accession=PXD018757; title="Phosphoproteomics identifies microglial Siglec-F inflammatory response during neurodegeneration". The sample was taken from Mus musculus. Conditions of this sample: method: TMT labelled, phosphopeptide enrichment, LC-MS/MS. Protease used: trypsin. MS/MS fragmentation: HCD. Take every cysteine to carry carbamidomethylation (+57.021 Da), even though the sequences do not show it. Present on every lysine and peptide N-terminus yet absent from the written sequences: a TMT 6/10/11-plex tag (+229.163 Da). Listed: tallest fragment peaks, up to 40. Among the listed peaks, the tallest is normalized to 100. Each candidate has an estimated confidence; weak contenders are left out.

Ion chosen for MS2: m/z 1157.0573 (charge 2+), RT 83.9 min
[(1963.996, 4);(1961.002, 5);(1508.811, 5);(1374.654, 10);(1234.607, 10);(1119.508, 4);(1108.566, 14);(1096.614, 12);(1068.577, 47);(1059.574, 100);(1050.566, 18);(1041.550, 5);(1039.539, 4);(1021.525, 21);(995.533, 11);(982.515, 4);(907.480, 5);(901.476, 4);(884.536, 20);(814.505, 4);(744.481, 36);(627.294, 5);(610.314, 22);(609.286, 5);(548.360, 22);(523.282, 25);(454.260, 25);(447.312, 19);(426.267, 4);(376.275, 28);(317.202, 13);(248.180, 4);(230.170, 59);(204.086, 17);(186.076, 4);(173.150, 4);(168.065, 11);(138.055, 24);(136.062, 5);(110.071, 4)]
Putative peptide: SHSS(ph)PSLNPDAS(ph)PVTAK
Estimated probability: 0.55
Alternative assignments: SHS(ph)SPSLNPDAS(ph)PVTAK 0.35; SHSSPS(ph)LNPDAS(ph)PVTAK 0.10
Same sequence; the site is what is uncertain.
Protein match: PH and SEC7 domain-containing protein 3 (Psd3, Q2PFD7)
Protein's organism: Mus musculus
Observed mass: 2312.100 Da
Fragment assignments for the leading candidate: 110.071 (H immonium), 230.170 (cleaved tag), 317.202 (b1), 376.275 (y1), 426.267 (a2), 447.312 (y2), 454.260 (b2), 523.282 (b3-18), 548.360 (y3), 610.314 (b4-98), 744.481 (y5), 884.536 (y7-98), 907.480 (b7-98), 982.515 (y7), 1021.525 (b8-98), 1096.614 (y9-98), 1119.508 (b8)